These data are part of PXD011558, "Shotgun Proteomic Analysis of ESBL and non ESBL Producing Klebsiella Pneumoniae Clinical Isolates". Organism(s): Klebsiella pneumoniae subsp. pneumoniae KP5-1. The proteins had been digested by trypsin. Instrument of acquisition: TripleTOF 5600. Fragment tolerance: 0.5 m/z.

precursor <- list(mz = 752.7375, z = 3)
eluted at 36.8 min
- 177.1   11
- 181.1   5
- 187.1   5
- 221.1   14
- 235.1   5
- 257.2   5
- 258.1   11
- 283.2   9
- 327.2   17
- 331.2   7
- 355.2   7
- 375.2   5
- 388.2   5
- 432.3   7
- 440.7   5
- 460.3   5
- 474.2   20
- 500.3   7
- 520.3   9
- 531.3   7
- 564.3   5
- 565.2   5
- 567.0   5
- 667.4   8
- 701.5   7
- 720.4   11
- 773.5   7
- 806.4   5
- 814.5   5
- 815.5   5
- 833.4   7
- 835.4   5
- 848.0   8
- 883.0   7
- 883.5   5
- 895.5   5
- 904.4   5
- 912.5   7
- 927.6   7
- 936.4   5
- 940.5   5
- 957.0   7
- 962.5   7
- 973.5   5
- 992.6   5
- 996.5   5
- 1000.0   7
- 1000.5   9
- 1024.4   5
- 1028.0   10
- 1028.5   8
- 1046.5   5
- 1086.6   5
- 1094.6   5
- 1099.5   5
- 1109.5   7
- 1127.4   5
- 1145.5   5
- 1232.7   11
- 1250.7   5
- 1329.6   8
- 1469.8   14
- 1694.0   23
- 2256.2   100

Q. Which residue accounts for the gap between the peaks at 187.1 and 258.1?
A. The gap comes to 71.0. The residue that fits is alanine (A), residue mass 71.0.

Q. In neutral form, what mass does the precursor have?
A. Neutral mass: 2255.191 Da; formula: (m/z − 1.00728) × 3.

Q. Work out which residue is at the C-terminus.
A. K, lysine.

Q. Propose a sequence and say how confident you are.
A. DAASFAPLHNPAHLIGIAEALK
Match probability: 0.99

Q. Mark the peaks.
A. 187.1 b2+ | 258.1 b3+ | 327.2 b4-H2O+ | 331.2 y3+ | 460.3 y4+ | 474.2 b5-H2O+ | 531.3 y5+ | 667.4 y19+++ | 701.5 y7+ | 773.5 b8+ | 814.5 y8+ | 848.0 y16++ | 883.0 y17++ | 927.6 y9+ | 957.0 y18++ | 996.5 a10+ | 1000.5 y19++ | 1024.4 b10+ | 1232.7 y12+ | 1329.6 b13+ | 1694.0 y16+